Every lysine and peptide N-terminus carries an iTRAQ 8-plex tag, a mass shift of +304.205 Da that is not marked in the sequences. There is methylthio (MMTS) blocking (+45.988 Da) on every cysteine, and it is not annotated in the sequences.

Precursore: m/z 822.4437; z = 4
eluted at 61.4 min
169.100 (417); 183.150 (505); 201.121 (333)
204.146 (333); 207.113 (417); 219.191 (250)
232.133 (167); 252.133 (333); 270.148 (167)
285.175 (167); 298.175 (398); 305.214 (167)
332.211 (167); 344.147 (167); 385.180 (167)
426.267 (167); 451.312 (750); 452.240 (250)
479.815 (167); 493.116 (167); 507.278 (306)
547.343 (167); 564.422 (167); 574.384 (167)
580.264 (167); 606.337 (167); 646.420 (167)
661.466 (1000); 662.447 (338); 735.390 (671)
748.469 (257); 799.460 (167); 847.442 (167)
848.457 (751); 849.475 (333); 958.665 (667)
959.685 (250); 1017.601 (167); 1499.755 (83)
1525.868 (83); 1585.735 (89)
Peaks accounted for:
  451.312 y1
  661.466 y3
  479.815 y6++
  507.278 b2
  606.337 b3
  735.390 b4
  848.457 b5
  298.175 TVP internal
  344.147 DVE internal
  305.214 intact tag
Proposed sequence: SDVEIPATVTAFSFEDDTVPLSPLK
Est. probability: 0.90
Modified residues: only the fixed ones; Calculated monoisotopic mass: 3285.7482 Da; Precursor error: -0.8 ppm; Bonds covered: 7 of 24; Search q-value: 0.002; Protein: Gamma-adducin (ADD3, Q9UEY8); Position in protein: 402-426; Organism: Homo sapiens; Observed mass: 3285.746 Da; Order taken from the database: S1-D2, P6-V19, P20-S22, P23-L24

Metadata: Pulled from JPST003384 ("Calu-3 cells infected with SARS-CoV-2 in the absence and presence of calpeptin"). The sample originates from Homo sapiens. Proteins were subjected to digestion with trypsin. Instrument: TripleTOF 5600.